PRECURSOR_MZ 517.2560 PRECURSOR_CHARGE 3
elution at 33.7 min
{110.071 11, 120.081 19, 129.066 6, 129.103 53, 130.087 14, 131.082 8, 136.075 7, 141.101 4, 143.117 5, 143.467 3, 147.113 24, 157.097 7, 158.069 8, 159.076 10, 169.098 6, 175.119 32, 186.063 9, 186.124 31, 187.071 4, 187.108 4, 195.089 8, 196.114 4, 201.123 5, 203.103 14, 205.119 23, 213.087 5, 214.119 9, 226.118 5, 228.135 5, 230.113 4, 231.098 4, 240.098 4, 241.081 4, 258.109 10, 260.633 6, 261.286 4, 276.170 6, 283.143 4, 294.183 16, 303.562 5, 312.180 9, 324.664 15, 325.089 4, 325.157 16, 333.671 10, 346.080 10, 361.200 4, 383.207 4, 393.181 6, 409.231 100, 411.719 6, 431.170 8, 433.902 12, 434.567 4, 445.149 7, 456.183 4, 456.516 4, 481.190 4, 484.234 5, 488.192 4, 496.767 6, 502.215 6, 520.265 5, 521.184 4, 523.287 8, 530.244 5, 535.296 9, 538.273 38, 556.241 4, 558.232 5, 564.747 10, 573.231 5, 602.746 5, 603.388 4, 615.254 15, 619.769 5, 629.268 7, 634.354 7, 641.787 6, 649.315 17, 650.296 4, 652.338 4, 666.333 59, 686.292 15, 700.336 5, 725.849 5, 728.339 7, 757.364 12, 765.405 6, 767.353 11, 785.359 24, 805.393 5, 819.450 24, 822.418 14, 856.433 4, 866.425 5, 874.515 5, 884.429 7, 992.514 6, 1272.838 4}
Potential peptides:
1) VC[Trioxidation]GHLGLGVQEPHR 85%
Modified residues: trioxidation on C2; Monoisotopic mass: 1548.7467 Da; Error: -0.3 ppm; Intensity explained: 59%; Measured neutral mass: 1548.746 Da
Assigned peaks: 175.12 -> y1; 312.18 -> y2; 409.23 -> y3; 205.12 -> y3²⁺; 538.27 -> y4; 666.33 -> y5; 333.67 -> y5²⁺; 765.41 -> y6; 383.21 -> y6²⁺; 822.42 -> y7; 411.72 -> y7²⁺; 992.51 -> y9; 496.77 -> y9²⁺; 433.90 -> y12³⁺; 725.85 -> y13²⁺; 484.23 -> y13³⁺; 445.15 -> b4; 558.23 -> b5; 615.25 -> b6; 728.34 -> b7; 785.36 -> b8; 393.18 -> b8²⁺; 884.43 -> b9; 520.27 -> y4-H2O; 260.63 -> y4-H2O²⁺; 649.32 -> y5-NH3; 324.66 -> y5-H2O²⁺; 325.16 -> y5-NH3²⁺; 805.39 -> y7-NH3; 767.35 -> b8-H2O; 866.43 -> b9-H2O; 757.36 -> a8; 856.43 -> a9; 129.10 -> internal GV-CO; 157.10 -> internal GV; 195.09 -> internal GH; 228.14 -> internal VQ; 230.11 -> internal QE-CO; 240.10 -> internal QE-H2O; 258.11 -> internal QE; 346.08 -> internal C[Trioxidation]GH; 110.07 -> immonium H

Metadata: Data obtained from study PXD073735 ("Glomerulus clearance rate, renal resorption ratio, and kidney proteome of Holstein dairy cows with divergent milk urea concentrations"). The material is from Bos taurus. Sample details: strain: German Holstein; material: kidney cortex and medulla; medium: total mixed ration, 15% crude protein. Protein digestion was performed with trypsin. The peptides were measured on Q Exactive HF.